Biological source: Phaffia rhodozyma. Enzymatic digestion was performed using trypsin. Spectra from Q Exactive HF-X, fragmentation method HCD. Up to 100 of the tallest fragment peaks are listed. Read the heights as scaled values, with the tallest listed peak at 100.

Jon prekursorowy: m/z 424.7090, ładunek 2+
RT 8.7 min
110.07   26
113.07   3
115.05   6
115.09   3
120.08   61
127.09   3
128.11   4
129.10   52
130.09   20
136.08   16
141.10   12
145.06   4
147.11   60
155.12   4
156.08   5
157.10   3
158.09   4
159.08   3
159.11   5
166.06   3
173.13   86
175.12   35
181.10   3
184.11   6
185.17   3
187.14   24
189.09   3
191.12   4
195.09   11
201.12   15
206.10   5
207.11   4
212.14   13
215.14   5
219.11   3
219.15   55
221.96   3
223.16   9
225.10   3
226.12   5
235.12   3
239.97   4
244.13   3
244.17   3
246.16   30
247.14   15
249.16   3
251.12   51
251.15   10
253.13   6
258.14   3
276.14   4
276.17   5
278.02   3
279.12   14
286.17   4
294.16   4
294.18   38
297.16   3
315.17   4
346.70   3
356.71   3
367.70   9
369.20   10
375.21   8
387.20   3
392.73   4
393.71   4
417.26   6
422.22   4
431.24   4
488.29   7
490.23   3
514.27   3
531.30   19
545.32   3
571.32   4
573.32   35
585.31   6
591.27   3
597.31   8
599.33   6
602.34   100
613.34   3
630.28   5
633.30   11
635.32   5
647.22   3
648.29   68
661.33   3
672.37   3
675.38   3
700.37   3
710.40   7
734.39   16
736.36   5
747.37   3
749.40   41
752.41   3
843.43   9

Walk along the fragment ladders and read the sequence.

Charge 2+ and m/z 424.7090 put the neutral mass of the precursor at 847.403 Da.

The y ions, taken from the C-terminus, build up from water plus a proton (19.018):
y1 175.12: +156.10 = R
y2 246.16: +71.04 = A
y4 490.23: +244.07 = maybe D + E, or M(+15.99) + P; order not shown
y5 591.27: +101.04 = T
y6 648.29: +57.02 = G
y7 747.37: +99.08 = V
Subtracting the last y ion from MH+: 101.04 = T

b ladder as read from the N-terminus, with a proton (1.007) as the base:
b2 201.12: +200.11 = maybe L/I + S, or T + V; order not shown
b3 258.14: +57.02 = G

Result: TVGT[gap 244.07]AR, incomplete where a mass is shown.

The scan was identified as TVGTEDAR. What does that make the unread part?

Gap 244.07 -> ED (244.070)
The whole peptide comes to 847.404 Da, against 847.403 measured.

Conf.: confident
Matched peaks: y1-NH3 158.09; a2 173.13; y1 175.12; b2 201.12; y2 246.16; b3 258.14; y4 490.23; y5 591.27; y6-H2O 630.28; y6 648.29; y7 747.37